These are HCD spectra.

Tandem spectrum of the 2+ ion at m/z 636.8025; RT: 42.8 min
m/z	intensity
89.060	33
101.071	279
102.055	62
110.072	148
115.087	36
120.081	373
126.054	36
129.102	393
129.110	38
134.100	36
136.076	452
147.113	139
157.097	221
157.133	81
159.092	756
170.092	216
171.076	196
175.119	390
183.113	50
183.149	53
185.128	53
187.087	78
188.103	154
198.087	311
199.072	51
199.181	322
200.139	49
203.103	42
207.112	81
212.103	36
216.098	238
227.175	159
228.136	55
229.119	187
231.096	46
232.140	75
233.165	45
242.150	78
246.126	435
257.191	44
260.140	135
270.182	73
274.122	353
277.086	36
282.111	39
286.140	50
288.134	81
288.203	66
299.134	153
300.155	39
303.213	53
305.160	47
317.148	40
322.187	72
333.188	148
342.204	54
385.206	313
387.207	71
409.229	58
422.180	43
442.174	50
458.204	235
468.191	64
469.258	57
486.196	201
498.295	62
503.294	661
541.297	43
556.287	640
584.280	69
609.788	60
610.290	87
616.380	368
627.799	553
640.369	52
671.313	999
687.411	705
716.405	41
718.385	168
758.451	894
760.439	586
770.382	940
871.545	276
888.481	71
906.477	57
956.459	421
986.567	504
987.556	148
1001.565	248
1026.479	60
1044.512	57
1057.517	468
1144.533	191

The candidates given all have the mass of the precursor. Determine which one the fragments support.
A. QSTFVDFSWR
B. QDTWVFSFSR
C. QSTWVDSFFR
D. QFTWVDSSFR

QSTWVDSFFR, choice C. b and y ions matched: 6 for A, 2 for B, 11 for C and 3 for D.

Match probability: 99%
Explained peaks:
| m/z | ion |
|---|---|
| 101.071 | a1 |
| 120.081 | immonium F |
| 159.092 | immonium W |
| 175.119 | y1 |
| 188.103 | a2 |
| 198.087 | b2-18 |
| 199.072 | b2-17 |
| 216.098 | b2 |
| 260.140 | internal TW-28 |
| 288.134 | internal TW |
| 299.134 | b3-18 |
| 305.160 | y2-17 |
| 317.148 | b3 |
| 322.187 | y2 |
| 469.258 | y3 |
| 486.196 | b4-17 |
| 556.287 | y4 |
| 584.280 | b5-18 |
| 627.799 | parent-18^2+ |
| 671.313 | y5 |
| 770.382 | y6 |
| 956.459 | y7 |
| 1057.517 | y8 |
| 1144.533 | y9 |